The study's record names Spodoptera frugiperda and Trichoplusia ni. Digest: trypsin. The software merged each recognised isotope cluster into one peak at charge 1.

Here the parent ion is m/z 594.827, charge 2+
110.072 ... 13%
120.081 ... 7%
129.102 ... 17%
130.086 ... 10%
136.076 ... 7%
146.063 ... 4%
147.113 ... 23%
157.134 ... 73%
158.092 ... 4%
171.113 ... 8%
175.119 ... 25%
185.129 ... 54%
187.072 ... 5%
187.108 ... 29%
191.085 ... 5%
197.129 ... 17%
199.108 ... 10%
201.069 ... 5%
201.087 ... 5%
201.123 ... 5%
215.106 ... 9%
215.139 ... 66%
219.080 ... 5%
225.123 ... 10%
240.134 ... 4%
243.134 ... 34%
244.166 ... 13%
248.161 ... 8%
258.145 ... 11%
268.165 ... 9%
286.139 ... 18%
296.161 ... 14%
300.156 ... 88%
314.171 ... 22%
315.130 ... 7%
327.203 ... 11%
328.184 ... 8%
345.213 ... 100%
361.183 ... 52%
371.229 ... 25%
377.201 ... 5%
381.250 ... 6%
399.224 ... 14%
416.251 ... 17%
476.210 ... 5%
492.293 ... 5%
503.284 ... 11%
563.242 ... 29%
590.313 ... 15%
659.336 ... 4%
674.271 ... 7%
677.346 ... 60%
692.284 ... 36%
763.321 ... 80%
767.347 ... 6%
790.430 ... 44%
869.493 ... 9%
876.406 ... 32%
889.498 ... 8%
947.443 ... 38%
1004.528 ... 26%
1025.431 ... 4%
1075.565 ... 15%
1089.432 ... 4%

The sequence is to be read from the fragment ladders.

With m/z 594.827 and charge 2+, the precursor has a neutral mass of 1187.639 Da.

The y ions, taken from the C-terminus, build up from water plus a proton (19.018):
y1 147.113: +128.095 = K
y2 248.161: +101.048 = T
y3 345.213: +97.052 = P
y4 416.251: +71.038 = A
y5 503.284: +87.033 = S
y6 590.313: +87.029 = S
y7 677.346: +87.033 = S
y8 790.430: +113.084 = L/I
y9 889.498: +99.068 = V
y10 1004.528: +115.030 = D
y11 1075.565: +71.037 = A
From the last y ion to the whole peptide (MH+): 113.08 = L/I

With a proton (1.007) as the starting point, the b ladder from the N-terminus reads:
b2 185.129: +184.122 = perhaps A + L/I (order unknown)
b3 300.156: +115.027 = D
b4 399.224: +99.068 = V

Match: IADVISSSAPTK, calculated mass 1187.640 Da. The ladders do not distinguish L from I.

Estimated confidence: 99%
Labelled peaks:
147.113 y1
248.161 y2
345.213 y3
416.251 y4
503.284 y5
590.313 y6
677.346 y7
790.430 y8
889.498 y9
1004.528 y10
1075.565 y11
185.129 b2
300.156 b3
399.224 b4
129.102 y1-18
130.086 y1-17
327.203 y3-18
328.184 y3-17
659.336 y7-18
157.134 a2
371.229 a4
171.113 internal PT-28
187.072 internal AD
199.108 internal PT
201.123 internal IS
286.139 internal ADV